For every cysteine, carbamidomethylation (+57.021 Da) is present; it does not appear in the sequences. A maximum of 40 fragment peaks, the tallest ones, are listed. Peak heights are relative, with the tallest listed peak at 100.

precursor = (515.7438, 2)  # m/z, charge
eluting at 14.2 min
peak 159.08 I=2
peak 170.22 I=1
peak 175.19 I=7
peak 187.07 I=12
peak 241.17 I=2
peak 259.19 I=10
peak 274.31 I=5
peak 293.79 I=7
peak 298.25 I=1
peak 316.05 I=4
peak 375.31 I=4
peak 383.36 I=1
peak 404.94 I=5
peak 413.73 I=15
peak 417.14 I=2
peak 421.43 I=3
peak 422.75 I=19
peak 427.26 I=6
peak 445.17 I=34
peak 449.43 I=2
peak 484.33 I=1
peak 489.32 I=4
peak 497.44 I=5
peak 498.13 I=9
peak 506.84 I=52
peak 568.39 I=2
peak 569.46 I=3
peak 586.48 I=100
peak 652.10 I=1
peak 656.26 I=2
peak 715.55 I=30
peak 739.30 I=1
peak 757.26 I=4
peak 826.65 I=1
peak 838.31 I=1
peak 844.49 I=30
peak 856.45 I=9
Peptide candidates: {"GEEEPNTVR": 0.99}
Molecular formula: C41H67N13O18; Matched intensity: 88%; Backbone bonds with an ion: 7 of 8; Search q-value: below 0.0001; Neutral mass: 1029.473 Da; Order not fixed by the main ion series: G1-E2
What each peak is: 175.19 y1, 274.31 y2, 375.31 y3, 489.32 y4, 586.48 y5, 293.79 y5²⁺, 715.55 y6, 844.49 y7, 422.75 y7²⁺, 187.07 b2, 316.05 b3, 445.17 b4, 656.26 b6, 757.26 b7, 856.45 b8, 569.46 y5-NH3, 413.73 y7-H2O²⁺, 427.26 b4-H2O, 159.08 a2, 506.84 parent-H2O²⁺

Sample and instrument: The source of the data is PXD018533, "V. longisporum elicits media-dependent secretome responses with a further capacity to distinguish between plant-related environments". Derived from Verticillium longisporum. Sample conditions: strain: Vl43; material: culture supernatant (exoproteome); medium: simulated xylem medium; time: 4 days in test medium after 4 days pre-culture. The digest was prepared with trypsin. The peptide ions were fragmented by CID; the mass spectrometer was LTQ Orbitrap Velos. Low-resolution MS/MS; allow 0.5 m/z on fragment masses.